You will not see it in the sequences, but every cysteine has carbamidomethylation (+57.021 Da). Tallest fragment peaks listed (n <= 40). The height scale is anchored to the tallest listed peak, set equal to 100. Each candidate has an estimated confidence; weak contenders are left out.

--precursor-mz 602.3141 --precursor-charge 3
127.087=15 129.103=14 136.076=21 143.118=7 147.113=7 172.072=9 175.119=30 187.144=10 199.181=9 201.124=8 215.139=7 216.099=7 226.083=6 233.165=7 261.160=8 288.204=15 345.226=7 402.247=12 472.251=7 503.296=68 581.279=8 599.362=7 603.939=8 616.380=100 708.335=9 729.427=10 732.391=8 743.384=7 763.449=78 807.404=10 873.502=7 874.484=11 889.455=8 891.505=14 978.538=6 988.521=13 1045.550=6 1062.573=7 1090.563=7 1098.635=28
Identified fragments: 172.072 int GN; 175.119 y1; 187.144 int LT-28; 215.139 int LT; 216.099 b3; 233.165 int FL-28; 261.160 int FL; 288.204 y2; 402.247 y3; 503.296 y4; 616.380 y5; 763.449 y6; 807.404 b16-17^2; 873.502 y7-18; 891.505 y7; 988.521 y8-17; 1045.550 y9-17; 1062.573 y9
ID: GASK[Carbamyl]GEGLGNQFLTNIR
P(correct): 50%
Alternatives: [Carbamyl]-GASKGEGLGNQFLTNIR (prob. 40%)
Neutral mass: 1803.920 Da

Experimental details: This one is from Enterobacter cloacae. Protein digestion was performed with trypsin. Acquisition instrument: Q Exactive Plus. These are deconvoluted peaks, so an ion of higher charge, the precursor included, can appear at its 1+ m/z.